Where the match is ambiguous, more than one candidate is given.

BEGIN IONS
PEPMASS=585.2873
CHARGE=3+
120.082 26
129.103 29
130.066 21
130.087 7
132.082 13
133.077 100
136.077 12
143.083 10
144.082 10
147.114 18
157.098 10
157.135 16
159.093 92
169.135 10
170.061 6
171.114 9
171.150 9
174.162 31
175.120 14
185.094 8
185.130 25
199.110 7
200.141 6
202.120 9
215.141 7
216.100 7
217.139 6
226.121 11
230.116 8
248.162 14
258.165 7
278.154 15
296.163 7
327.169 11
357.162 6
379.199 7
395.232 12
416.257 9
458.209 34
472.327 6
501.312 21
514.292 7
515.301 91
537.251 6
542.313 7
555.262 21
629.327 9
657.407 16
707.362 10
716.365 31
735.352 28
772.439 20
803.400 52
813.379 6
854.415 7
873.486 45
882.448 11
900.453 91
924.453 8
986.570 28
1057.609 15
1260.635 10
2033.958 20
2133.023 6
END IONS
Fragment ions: 147.114 is y1 +K, 248.162 is y2 +T, 395.232 is y3 +F, 716.365 is y6 +SSF, 803.400 is y7 +S, 900.453 is y8 +P, 199.110 is b2 +TP, 327.169 is b3 +Q, 458.209 is b4 +M, 555.262 is b5 +P, 854.415 is b8 +PTT, 129.103 is y1-H2O, 130.087 is y1-NH3, 882.448 is y8-H2O, 537.251 is b5-H2O, 735.352 is b7-H2O, 171.114 is a2, 278.154 is int. PPT-H2O, 296.163 is int. PPT, 357.162 is int. PQM, 120.082 is F immonium
Rank 1: TPQMPPTTPSSSFFTK [99%]
Precursor mass error: +0.5 ppm
Intensity explained: 36%
Cleavages seen: 10 of 15
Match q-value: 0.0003
Measured neutral mass: 1752.840 Da
Order taken from the database: T1-P2, P6-T8, S11-F13

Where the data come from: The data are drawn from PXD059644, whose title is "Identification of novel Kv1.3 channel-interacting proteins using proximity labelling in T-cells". Organism(s): Homo sapiens. The sample: strain: Jurkat clone E6-1; material: cells; medium: RPMI-1640 with 10% FBS. The sample was digested using trypsin. Run on Q Exactive. The software merged each recognised isotope cluster into one peak at charge 1.